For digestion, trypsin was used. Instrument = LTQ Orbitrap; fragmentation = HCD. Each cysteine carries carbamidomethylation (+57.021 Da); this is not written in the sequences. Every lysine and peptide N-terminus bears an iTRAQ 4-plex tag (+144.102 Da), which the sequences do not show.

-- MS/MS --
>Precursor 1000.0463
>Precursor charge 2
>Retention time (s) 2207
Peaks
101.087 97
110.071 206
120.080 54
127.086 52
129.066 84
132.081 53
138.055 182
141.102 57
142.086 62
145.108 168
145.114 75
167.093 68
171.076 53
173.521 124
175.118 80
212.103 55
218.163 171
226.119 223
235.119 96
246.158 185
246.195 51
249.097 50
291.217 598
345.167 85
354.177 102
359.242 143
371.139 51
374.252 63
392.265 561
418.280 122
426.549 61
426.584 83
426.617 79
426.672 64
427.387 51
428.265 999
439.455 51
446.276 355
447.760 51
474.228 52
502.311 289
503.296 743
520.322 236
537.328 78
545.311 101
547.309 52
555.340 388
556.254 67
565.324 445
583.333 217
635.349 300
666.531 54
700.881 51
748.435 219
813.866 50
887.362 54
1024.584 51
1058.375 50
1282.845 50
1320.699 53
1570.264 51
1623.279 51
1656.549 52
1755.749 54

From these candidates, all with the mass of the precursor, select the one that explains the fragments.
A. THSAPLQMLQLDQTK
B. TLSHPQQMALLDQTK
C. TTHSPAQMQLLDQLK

Final answer: B, TLSHPQQMALLDQTK.

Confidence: firm
Peak identities: immonium H at 110.07 | intact tag at 145.11 | a1 at 218.16 | int PQ at 226.12 | int HP at 235.12 | b1 at 246.16 | y1 at 291.22 | int PQQ at 354.18 | b2 at 359.24 | y2-H2O at 374.25 | y2 at 392.27 | a3 at 418.28 | b3-H2O at 428.27 | b3 at 446.28 | y3-H2O at 502.31 | y3-NH3 at 503.30 | y3 at 520.32 | a4 at 555.34 | int PQQMA at 556.25 | b4-H2O at 565.32 | b4 at 583.33 | y4 at 635.35 | y5 at 748.44